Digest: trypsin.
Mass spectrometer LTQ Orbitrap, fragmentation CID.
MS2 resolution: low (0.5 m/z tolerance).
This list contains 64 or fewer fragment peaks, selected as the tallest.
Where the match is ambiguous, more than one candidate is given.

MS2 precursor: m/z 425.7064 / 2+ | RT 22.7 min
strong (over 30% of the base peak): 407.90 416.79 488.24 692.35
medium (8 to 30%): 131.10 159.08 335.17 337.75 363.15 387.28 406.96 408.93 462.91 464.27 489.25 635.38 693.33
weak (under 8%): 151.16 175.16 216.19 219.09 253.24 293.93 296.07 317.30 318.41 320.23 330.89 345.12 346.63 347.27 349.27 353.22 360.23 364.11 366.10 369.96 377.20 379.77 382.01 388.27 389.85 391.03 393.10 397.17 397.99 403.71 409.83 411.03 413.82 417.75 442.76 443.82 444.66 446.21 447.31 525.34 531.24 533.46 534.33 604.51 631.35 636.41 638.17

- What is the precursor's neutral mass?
  (m/z − 1.00728) × 2 = 849.398 Da.

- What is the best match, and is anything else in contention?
  SAGFTPDR
Probability: 99%

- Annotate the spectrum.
  * 175.16 = y1
* 387.28 = y3
* 488.24 = y4
* 635.38 = y5
* 692.35 = y6
* 159.08 = b2
* 216.19 = b3
* 363.15 = b4
* 464.27 = b5
* 337.75 = y6-H2O(2+)
* 345.12 = b4-H2O
* 446.21 = b5-H2O
* 131.10 = a2
* 335.17 = a4
* 416.79 = precursor-H2O(2+)
* 364.11 = b4 iso1
* 388.27 = y3 iso1
* 489.25 = y4 iso1
* 693.33 = y6 iso1

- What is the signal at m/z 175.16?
  That's y1 at m/z 175.16, in other words the last residue (R), charge 1+.

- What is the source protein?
  Leucine-binding protein domain-containing protein (ACA1_279470, L8H749), residues 448 to 455.